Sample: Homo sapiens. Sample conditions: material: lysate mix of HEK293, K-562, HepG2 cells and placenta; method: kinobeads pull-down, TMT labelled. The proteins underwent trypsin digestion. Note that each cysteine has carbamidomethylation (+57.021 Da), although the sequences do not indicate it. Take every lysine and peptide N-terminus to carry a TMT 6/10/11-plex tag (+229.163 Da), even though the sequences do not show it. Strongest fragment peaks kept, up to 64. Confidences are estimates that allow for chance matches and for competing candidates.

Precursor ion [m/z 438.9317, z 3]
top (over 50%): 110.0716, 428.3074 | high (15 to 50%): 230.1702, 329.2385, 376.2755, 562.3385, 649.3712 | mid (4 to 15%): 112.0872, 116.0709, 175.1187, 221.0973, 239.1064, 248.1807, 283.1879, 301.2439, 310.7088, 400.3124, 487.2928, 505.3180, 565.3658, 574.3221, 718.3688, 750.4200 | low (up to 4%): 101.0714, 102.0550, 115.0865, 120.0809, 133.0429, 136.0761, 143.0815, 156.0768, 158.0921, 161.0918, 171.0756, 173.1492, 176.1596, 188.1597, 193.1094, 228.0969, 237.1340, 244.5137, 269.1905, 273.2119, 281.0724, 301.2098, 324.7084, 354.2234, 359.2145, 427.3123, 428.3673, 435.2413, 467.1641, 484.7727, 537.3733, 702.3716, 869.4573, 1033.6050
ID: VVHTSGEK
Chance of being right: 0.99
Modifications: only the fixed ones | Chemical formula: C52[13C]8H101N13[15N]2O17 | Calculated monoisotopic mass: 1313.7709 Da | Error: +1.8 ppm | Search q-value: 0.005 | Source protein: Ras association domain-containing protein 2 (RASSF2, P50749) | Protein's organism: Homo sapiens | Observed mass: 1313.773 Da | Peptide ends: one end was not made by the enzyme
Annotation: Imm-H = 110.0716, b2 = 428.3074, cleaved tag = 230.1702, b1 = 329.2385, y1 = 376.2755, y4 = 649.3712, y3 = 562.3385, a1 = 301.2439, y2 = 505.3180, b3 = 565.3658, a2 = 400.3124, y5 = 750.4200, b3++ = 283.1879, a3 = 537.3733, Imm-E = 102.0550, internal VH = 237.1340, b4-H2O++ = 324.7084, y6-H2O++ = 435.2413, y7-H2O++ = 484.7727